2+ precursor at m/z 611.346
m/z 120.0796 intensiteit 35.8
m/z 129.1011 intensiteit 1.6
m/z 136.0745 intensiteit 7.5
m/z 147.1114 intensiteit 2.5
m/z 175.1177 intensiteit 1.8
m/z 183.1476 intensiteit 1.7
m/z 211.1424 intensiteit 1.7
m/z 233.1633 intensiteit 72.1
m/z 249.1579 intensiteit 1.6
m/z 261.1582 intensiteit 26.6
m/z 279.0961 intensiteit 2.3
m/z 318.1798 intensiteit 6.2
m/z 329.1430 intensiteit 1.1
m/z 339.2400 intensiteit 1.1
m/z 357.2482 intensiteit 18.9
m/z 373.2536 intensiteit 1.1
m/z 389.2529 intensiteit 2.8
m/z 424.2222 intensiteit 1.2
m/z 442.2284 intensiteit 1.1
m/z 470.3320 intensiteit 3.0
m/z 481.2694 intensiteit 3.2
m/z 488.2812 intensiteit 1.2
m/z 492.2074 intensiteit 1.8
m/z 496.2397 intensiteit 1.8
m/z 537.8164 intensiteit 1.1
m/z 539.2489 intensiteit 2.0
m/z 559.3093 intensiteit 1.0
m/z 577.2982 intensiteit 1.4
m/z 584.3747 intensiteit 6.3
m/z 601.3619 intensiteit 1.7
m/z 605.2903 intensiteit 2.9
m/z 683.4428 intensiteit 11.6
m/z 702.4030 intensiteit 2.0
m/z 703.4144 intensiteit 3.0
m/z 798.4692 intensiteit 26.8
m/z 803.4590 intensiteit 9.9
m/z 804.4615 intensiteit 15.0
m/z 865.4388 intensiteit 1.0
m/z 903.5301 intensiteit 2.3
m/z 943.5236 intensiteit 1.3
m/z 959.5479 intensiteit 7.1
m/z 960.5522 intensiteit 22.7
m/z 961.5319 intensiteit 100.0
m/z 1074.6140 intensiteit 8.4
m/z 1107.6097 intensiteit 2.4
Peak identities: {"147.11": "y1 +K", "357.25": "y3 +PI", "470.33": "y4 +L", "584.37": "y5 +N", "683.44": "y6 +V", "798.47": "y7 +D", "961.53": "y8 +Y", "481.27": "y8++", "1074.61": "y9 +L", "537.82": "y9++", "261.16": "b2 +FL", "424.22": "b3 +Y", "539.25": "b4 +D", "865.44": "b7 +VNL", "129.10": "y1-H2O", "339.24": "y3-H2O", "943.52": "y8-H2O", "233.16": "a2", "183.15": "LP-CO internal", "211.14": "LP internal", "279.10": "YD internal", "329.14": "DVN internal", "442.23": "DVNL internal", "492.21": "YDVN internal", "120.08": "Imm-F", "136.07": "Imm-Y"}
Peptide call: FLYDVNLPIK - 99%
PTMs: none
Calculated mass: 1220.6805 Da
Backbone bonds with an ion: 8 of 9
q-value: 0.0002
Likely also present: LFGVTTLDVVR/2 at m/z 610.35, with y1 175.12, b3 318.18, y3 373.25, y4 488.28, y5 601.36, y7 803.46, y9 959.55

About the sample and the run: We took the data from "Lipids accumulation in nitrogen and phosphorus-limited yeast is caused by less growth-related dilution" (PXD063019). Species listed for the study: Yarrowia lipolytica and Rhodotorula toruloides. Protease used: trypsin. The fragments were produced by HCD.